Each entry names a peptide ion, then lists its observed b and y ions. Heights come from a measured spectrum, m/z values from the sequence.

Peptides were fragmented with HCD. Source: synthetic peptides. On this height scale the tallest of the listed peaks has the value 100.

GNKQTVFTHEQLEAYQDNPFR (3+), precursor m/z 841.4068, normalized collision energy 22
Peak: 792.394, Intensity: 100 b14++
Peak: 756.876, Intensity: 96 b13++
Peak: 1047.998, Intensity: 88 y17++
Peak: 1112.027, Intensity: 86 y18++
Peak: 874.405, Intensity: 77 y14++
Peak: 692.354, Intensity: 70 b12++
Peak: 939.432, Intensity: 67 y7
Peak: 1010.469, Intensity: 64 y8
Peak: 947.940, Intensity: 62 y15++
Peak: 776.369, Intensity: 57 y6
Peak: 635.812, Intensity: 57 b11++
Peak: 1139.512, Intensity: 51 y9
Peak: 533.283, Intensity: 51 y4
Peak: 873.926, Intensity: 46 b15++
Peak: 428.225, Intensity: 40 b4
Peak: 823.882, Intensity: 40 y13++
Peak: 995.469, Intensity: 38 b17++
Peak: 997.474, Intensity: 38 y16++
Peak: 571.783, Intensity: 37 b10++
Peak: 419.240, Intensity: 33 y3
Peak: 648.310, Intensity: 31 y5
Peak: 628.341, Intensity: 28 b6
Peak: 937.955, Intensity: 28 b16++
Peak: 300.167, Intensity: 27 b3
Peak: 1052.490, Intensity: 25 b18++
Peak: 1252.596, Intensity: 21 y10
Peak: 775.410, Intensity: 16 b7
Peak: 529.273, Intensity: 15 b5
Peak: 1380.654, Intensity: 14 y11
Peak: 175.119, Intensity: 13 y1
Peak: 507.262, Intensity: 11 b9++
Peak: 1176.074, Intensity: 11 y19++
Peak: 1013.516, Intensity: 11 b9
Peak: 876.457, Intensity: 10 b8
Peak: 626.801, Intensity: 10 y10++
Peak: 1509.697, Intensity: 9 y12
Peak: 470.220, Intensity: 8 y7++
Peak: 755.352, Intensity: 7 y12++
Peak: 1142.559, Intensity: 6 b10
Peak: 570.259, Intensity: 5 y9++
Peak: 322.187, Intensity: 5 y2
Peak: 505.738, Intensity: 5 y8++
Peak: 1270.617, Intensity: 5 b11
Peak: 172.072, Intensity: 5 b2
Peak: 1383.702, Intensity: 4 b12
Peak: 690.831, Intensity: 4 y11++
Peak: 388.688, Intensity: 4 y6++

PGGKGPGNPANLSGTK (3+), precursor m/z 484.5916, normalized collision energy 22
Peak: 394.219, Intensity: 100 y8++
Peak: 677.857, Intensity: 74 y15++
Peak: 787.431, Intensity: 43 y8
Peak: 417.217, Intensity: 41 b10++
Peak: 619.341, Intensity: 41 y6
Peak: 479.751, Intensity: 26 y10++
Peak: 665.337, Intensity: 24 b8
Peak: 333.172, Intensity: 21 b8++
Peak: 649.347, Intensity: 18 y14++
Peak: 381.698, Intensity: 13 b9++
Peak: 690.378, Intensity: 12 y7
Peak: 147.113, Intensity: 11 y1
Peak: 392.214, Intensity: 10 y4
Peak: 505.298, Intensity: 10 y5
Peak: 551.294, Intensity: 9 b7
Peak: 451.241, Intensity: 9 y9++
Peak: 528.278, Intensity: 7 y11++
Peak: 155.081, Intensity: 6 b2
Peak: 530.780, Intensity: 4 b12++
Peak: 276.150, Intensity: 4 b7++
Peak: 340.198, Intensity: 4 b4
Peak: 310.174, Intensity: 4 y6++
Peak: 556.788, Intensity: 4 y12++
Peak: 305.182, Intensity: 3 y3

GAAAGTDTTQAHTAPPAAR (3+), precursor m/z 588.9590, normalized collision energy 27
Peak: 747.868, Intensity: 100 y15++
Peak: 783.387, Intensity: 43 y16++
Peak: 200.103, Intensity: 34 b3
Peak: 719.358, Intensity: 24 y14++
Peak: 668.834, Intensity: 17 y13++
Peak: 611.320, Intensity: 13 y12++
Peak: 129.066, Intensity: 12 b2
Peak: 818.906, Intensity: 11 y17++
Peak: 271.140, Intensity: 11 b4
Peak: 511.299, Intensity: 10 y5
Peak: 683.383, Intensity: 6 y7
Peak: 820.442, Intensity: 5 y8
Peak: 560.797, Intensity: 5 y11++
Peak: 582.336, Intensity: 4 y6
Peak: 328.162, Intensity: 3 b5
Peak: 724.842, Intensity: 2 b16++
Peak: 891.480, Intensity: 2 y9
Peak: 510.273, Intensity: 2 y10++

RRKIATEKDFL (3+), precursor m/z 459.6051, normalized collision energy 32
Peak: 549.823, Intensity: 100 b9++
Peak: 492.309, Intensity: 33 b8++
Peak: 428.262, Intensity: 15 b7++
Peak: 623.357, Intensity: 12 b10++
Peak: 132.102, Intensity: 10 y1
Peak: 279.170, Intensity: 9 y2
Peak: 532.803, Intensity: 2 y9++
Peak: 221.156, Intensity: 2 b3++
Peak: 363.740, Intensity: 2 b6++
Peak: 651.335, Intensity: 2 y5
Peak: 522.292, Intensity: 1 y4
Peak: 313.210, Intensity: 1 b2
Peak: 313.216, Intensity: 1 b5++

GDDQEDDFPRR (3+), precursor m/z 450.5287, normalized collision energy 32
Peak: 288.174, Intensity: 100 y4++
Peak: 467.723, Intensity: 37 y7++
Peak: 589.265, Intensity: 33 y9++
Peak: 345.688, Intensity: 33 y5++
Peak: 403.201, Intensity: 32 y6++
Peak: 175.119, Intensity: 25 y1
Peak: 531.752, Intensity: 24 y8++
Peak: 173.056, Intensity: 21 b2
Peak: 575.341, Intensity: 11 y4
Peak: 214.640, Intensity: 7 y3++
Peak: 428.273, Intensity: 6 y3
Peak: 288.083, Intensity: 5 b3
Peak: 690.368, Intensity: 2 y5
Peak: 934.438, Intensity: 1 y7
Peak: 646.779, Intensity: 1 y10++
Peak: 805.395, Intensity: 1 y6
Peak: 331.220, Intensity: 1 y2

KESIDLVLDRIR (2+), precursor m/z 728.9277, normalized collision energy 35
Peak: 175.119, Intensity: 100 y1
Peak: 600.359, Intensity: 22 y10++
Peak: 288.203, Intensity: 21 y2
Peak: 444.304, Intensity: 21 y3
Peak: 442.787, Intensity: 18 y7++
Peak: 258.145, Intensity: 7 b2
Peak: 573.288, Intensity: 7 b5
Peak: 884.568, Intensity: 7 y7
Peak: 1013.551, Intensity: 4 b9

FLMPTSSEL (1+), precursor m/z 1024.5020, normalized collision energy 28
Peak: 633.309, Intensity: 100 y6
Peak: 764.349, Intensity: 25 y7
Peak: 764.365, Intensity: 25 b7
Peak: 261.160, Intensity: 12 b2
Peak: 435.209, Intensity: 4 y4
Peak: 392.200, Intensity: 4 b3
Peak: 893.407, Intensity: 4 b8
Peak: 677.333, Intensity: 3 b6
Peak: 536.256, Intensity: 2 y5
Peak: 590.301, Intensity: 2 b5
Peak: 489.253, Intensity: 1 b4

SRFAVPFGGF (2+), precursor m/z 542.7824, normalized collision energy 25
Peak: 561.314, Intensity: 100 b5
Peak: 524.250, Intensity: 79 y5
Peak: 166.086, Intensity: 65 y1
Peak: 919.478, Intensity: 35 b9
Peak: 805.436, Intensity: 34 b7
Peak: 862.457, Intensity: 25 b8
Peak: 223.108, Intensity: 23 y2
Peak: 460.243, Intensity: 13 b9++
Peak: 280.129, Intensity: 10 y3
Peak: 431.732, Intensity: 8 b8++
Peak: 329.687, Intensity: 8 b6++
Peak: 462.246, Intensity: 5 b4
Peak: 623.319, Intensity: 3 y6
Peak: 427.198, Intensity: 3 y4
Peak: 658.367, Intensity: 2 b6
Peak: 403.221, Intensity: 2 b7++
Peak: 244.140, Intensity: 2 b2

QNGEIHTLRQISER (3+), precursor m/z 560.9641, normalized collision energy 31
Peak: 570.318, Intensity: 100 y9++
Peak: 719.892, Intensity: 96 y12++
Peak: 626.860, Intensity: 68 y10++
Peak: 501.788, Intensity: 60 y8++
Peak: 776.913, Intensity: 41 y13++
Peak: 175.119, Intensity: 23 y1
Peak: 691.381, Intensity: 15 y11++
Peak: 451.264, Intensity: 11 y7++
Peak: 632.336, Intensity: 8 y5
Peak: 243.109, Intensity: 6 b2
Peak: 394.722, Intensity: 6 y6++
Peak: 391.194, Intensity: 6 y3
Peak: 504.278, Intensity: 4 y4
Peak: 753.887, Intensity: 3 b13++
Peak: 304.162, Intensity: 2 y2
Peak: 429.173, Intensity: 1 b4
Peak: 589.307, Intensity: 1 b10++
Peak: 679.316, Intensity: 1 b6
Peak: 300.130, Intensity: 1 b3

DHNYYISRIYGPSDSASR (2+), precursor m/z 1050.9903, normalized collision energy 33
Peak: 993.477, Intensity: 100 y17++
Peak: 420.220, Intensity: 38 y4
Peak: 253.093, Intensity: 15 b2
Peak: 367.136, Intensity: 10 b3
Peak: 175.119, Intensity: 9 y1
Peak: 530.199, Intensity: 7 b4
Peak: 939.417, Intensity: 6 y9
Peak: 776.353, Intensity: 5 y8
Peak: 1052.501, Intensity: 4 y10
Peak: 693.263, Intensity: 4 b5
Peak: 867.926, Intensity: 3 y15++
Peak: 806.347, Intensity: 3 b6
Peak: 924.947, Intensity: 3 y16++
Peak: 1049.480, Intensity: 3 b8
Peak: 719.332, Intensity: 3 y7
Peak: 786.394, Intensity: 2 y14++
Peak: 333.188, Intensity: 1 y3
Peak: 262.151, Intensity: 1 y2
Peak: 535.247, Intensity: 1 y5
Peak: 963.935, Intensity: 1 b17++
Peak: 884.900, Intensity: 1 b15++
Peak: 1325.627, Intensity: 1 b10
Peak: 1162.564, Intensity: 1 b9
Peak: 704.863, Intensity: 1 y13++
Peak: 893.379, Intensity: 1 b7
Peak: 604.805, Intensity: 1 y11++

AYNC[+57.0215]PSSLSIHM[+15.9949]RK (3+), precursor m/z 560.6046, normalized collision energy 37
Peak: 586.316, Intensity: 100 y10++
Peak: 235.108, Intensity: 64 b2
Peak: 787.424, Intensity: 46 y6
Peak: 587.308, Intensity: 46 y4
Peak: 147.113, Intensity: 35 y1
Peak: 1171.625, Intensity: 33 y10
Peak: 666.332, Intensity: 26 y11++
Peak: 537.790, Intensity: 23 y9++
Peak: 1074.572, Intensity: 20 y9
Peak: 700.392, Intensity: 20 y5
Peak: 494.274, Intensity: 19 y8++
Peak: 900.508, Intensity: 18 y7
Peak: 349.151, Intensity: 17 b3
Peak: 450.758, Intensity: 13 y7++
Peak: 303.214, Intensity: 13 y2
Peak: 987.540, Intensity: 12 y8
Peak: 450.249, Intensity: 12 y3

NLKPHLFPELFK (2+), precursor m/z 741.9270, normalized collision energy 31
Peak: 1127.625, Intensity: 100 y9
Peak: 633.361, Intensity: 36 y5
Peak: 228.134, Intensity: 21 b2
Peak: 780.429, Intensity: 19 y6
Peak: 294.181, Intensity: 19 y2
Peak: 628.364, Intensity: 18 y10++
Peak: 564.316, Intensity: 16 y9++
Peak: 147.113, Intensity: 12 y1
Peak: 893.513, Intensity: 12 y7
Peak: 1030.572, Intensity: 10 y8
Peak: 850.493, Intensity: 10 b7
Peak: 515.790, Intensity: 9 y8++
Peak: 407.265, Intensity: 9 y3
Peak: 538.798, Intensity: 8 b9++
Peak: 1189.673, Intensity: 7 b10
Peak: 703.425, Intensity: 5 b6
Peak: 1255.720, Intensity: 5 y10
Peak: 595.340, Intensity: 5 b10++
Peak: 1076.589, Intensity: 5 b9
Peak: 356.229, Intensity: 5 b3
Peak: 1336.741, Intensity: 4 b11
Peak: 590.341, Intensity: 3 b5
Peak: 453.282, Intensity: 3 b4
Peak: 425.750, Intensity: 2 b7++
Peak: 684.906, Intensity: 2 y11++
Peak: 668.874, Intensity: 1 b11++
Peak: 536.308, Intensity: 1 y4
Peak: 474.277, Intensity: 1 b8++
Peak: 352.216, Intensity: 1 b6++

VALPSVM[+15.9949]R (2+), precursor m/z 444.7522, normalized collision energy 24
Peak: 605.308, Intensity: 100 y5
Peak: 303.157, Intensity: 53 y5++
Peak: 171.113, Intensity: 43 b2
Peak: 359.699, Intensity: 29 y6++
Peak: 718.392, Intensity: 13 y6
Peak: 284.197, Intensity: 12 b3
Peak: 508.255, Intensity: 7 y4
Peak: 789.429, Intensity: 4 y7
Peak: 421.223, Intensity: 2 y3